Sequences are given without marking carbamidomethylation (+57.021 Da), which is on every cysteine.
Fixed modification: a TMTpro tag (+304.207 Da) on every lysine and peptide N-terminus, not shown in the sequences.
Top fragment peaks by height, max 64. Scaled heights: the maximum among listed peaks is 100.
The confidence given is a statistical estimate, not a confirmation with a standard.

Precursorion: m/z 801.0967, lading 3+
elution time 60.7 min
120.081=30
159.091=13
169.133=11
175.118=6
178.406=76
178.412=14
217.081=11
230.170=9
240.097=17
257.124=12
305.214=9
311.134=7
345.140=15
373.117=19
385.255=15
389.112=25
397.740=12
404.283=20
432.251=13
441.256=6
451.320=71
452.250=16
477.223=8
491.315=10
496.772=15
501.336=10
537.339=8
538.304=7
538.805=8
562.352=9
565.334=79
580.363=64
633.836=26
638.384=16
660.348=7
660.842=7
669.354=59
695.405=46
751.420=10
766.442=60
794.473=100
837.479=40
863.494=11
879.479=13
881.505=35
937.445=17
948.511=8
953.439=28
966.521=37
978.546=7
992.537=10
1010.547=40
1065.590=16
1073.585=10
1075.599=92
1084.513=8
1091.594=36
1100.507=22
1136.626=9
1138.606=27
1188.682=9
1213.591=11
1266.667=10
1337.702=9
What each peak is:
m/z 175.118: y(1) +R
m/z 385.255: y(3) +PI
m/z 751.420: y(6) +TQH
m/z 879.479: y(7) +Q
m/z 978.546: y(8) +V
m/z 1075.599: y(9) +P
m/z 538.304: y(9)++
m/z 1188.682: y(10) +I
m/z 452.250: b(1) +M[+15.9949]
m/z 565.334: b(2) +I
m/z 953.439: b(5) +P[+15.9949]CD
m/z 1100.507: b(6) +F
m/z 1213.591: b(7) +L
m/z 501.336: b(2)-CH4SO
m/z 537.339: a(2)
m/z 389.112: internal P[+15.9949]CD
m/z 120.081: imm(F)
m/z 305.214: intact tag
m/z 538.805: y(9)++ 13C
Possible sequences: {"M[+15.9949]IP[+15.9949]CDFLIPVQTQHPIR": "75%"}

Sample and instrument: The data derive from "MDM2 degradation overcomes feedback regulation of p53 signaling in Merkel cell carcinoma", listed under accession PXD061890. The origin of the sample is Homo sapiens. The enzyme used for digestion was trypsin. Acquisition details: instrument Orbitrap Fusion Lumos, fragmentation HCD.